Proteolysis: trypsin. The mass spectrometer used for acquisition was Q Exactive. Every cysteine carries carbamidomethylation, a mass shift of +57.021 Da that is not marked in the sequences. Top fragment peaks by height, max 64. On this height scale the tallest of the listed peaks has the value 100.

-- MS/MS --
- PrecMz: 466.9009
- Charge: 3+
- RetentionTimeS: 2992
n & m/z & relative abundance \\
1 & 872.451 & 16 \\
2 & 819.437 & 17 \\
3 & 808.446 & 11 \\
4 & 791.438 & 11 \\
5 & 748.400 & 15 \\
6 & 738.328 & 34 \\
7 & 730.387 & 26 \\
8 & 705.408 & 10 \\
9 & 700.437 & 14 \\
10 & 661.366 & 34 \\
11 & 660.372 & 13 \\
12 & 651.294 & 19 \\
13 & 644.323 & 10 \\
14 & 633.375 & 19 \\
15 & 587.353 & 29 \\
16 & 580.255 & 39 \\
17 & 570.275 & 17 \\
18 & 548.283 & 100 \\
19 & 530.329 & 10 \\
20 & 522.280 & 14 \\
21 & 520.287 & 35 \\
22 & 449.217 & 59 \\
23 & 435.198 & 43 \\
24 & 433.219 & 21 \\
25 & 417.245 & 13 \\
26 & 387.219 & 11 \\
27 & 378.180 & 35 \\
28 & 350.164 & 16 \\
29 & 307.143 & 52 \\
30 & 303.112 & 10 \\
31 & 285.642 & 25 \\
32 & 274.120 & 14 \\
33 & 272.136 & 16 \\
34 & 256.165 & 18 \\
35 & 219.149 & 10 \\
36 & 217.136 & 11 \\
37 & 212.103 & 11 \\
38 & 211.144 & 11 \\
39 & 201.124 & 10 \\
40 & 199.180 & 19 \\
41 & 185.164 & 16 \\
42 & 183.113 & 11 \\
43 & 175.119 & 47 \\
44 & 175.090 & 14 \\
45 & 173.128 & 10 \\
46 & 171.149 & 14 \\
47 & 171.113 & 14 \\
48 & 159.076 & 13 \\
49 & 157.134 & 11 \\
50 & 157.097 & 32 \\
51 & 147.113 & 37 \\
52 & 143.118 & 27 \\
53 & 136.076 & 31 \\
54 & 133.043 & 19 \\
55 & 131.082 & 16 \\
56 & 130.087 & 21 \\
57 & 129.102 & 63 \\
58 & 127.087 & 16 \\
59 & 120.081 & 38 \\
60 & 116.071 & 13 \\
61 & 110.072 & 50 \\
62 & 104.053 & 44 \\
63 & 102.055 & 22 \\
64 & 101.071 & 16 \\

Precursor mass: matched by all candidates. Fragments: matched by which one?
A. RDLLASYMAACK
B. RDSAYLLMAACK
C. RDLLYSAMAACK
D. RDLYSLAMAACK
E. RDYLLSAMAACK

The answer is E, RDYLLSAMAACK.

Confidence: 0.99
Interpreted peaks:
104.053	immonium M
129.102	y1-H2O
130.087	y1-NH3
131.082	int SA-CO
133.043	immonium C(cam)
136.076	immonium Y
147.113	y1
159.076	int SA
173.128	int LS-CO
183.113	int LS-H2O
201.124	int LS
272.136	b2
274.120	int AMA
303.112	int AAC
307.143	y2
378.180	y3
435.198	b3
449.217	y4
520.287	a4
548.283	b4
580.255	y5
633.375	a5
651.294	y6
661.366	b5
730.387	b6-H2O
738.328	y7
748.400	b6
791.438	a7
819.437	b7
Another precursor seems to contribute: RFEHELGELLR, charge 3, m/z 466.92; its peaks: y1 175.119, b3 433.219, y4 530.329, b4 570.275, y5 587.353, y6 700.437